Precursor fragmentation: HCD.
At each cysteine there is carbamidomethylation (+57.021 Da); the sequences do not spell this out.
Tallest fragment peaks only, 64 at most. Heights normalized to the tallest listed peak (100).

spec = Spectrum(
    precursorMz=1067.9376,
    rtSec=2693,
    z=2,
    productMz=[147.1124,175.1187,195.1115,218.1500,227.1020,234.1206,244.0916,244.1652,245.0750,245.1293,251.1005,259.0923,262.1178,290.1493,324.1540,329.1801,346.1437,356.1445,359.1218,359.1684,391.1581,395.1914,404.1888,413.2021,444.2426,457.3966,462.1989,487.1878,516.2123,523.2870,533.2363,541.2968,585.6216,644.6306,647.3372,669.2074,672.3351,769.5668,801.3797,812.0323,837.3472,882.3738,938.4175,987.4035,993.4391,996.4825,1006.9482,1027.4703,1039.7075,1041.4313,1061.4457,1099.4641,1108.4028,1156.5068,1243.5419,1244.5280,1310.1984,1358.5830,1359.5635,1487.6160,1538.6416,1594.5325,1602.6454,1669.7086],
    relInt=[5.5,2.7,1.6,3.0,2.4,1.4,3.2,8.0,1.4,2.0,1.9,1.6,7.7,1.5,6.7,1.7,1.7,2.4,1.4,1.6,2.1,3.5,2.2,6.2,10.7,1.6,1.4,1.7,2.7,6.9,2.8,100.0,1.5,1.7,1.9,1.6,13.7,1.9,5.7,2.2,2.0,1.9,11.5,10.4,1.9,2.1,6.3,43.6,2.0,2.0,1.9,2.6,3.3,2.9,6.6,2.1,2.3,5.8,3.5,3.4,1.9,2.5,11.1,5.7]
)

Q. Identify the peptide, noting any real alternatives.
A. AAFNEDEDSEPEEMPPEAK (99%)

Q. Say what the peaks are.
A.
- y1, 147.1124
- int(PP), 195.1115
- y2, 218.1500
- int(EP), 227.1020
- int(FN-CO), 234.1206
- int(NE), 244.0916
- int(ED), 245.0750
- int(EE), 259.0923
- int(FN), 262.1178
- b3, 290.1493
- int(PPE), 324.1540
- y3-H2O, 329.1801
- int(EPE), 356.1445
- int(NED), 359.1218
- int(FNE), 391.1581
- int(PPEA), 395.1914
- b4, 404.1888
- y4, 444.2426
- int(AFNE), 462.1989
- int(PEEM), 487.1878
- b5-NH3, 516.2123
- y5-H2O, 523.2870
- b5, 533.2363
- y5, 541.2968
- y6, 672.3351
- y7, 801.3797
- y9, 1027.4703
- b10, 1108.4028
- y10, 1156.5068
- y11, 1243.5419
- y12, 1358.5830
- y13, 1487.6160
- y14, 1602.6454

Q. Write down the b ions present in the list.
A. b3, b4, b5 and b10.

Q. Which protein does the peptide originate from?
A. PEST proteolytic signal-containing nuclear protein (PCNP, Q8WW12), residues 111 to 129.

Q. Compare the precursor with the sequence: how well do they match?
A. The theoretical value, m/z 1067.9415, yields a relative error of -3.7 ppm.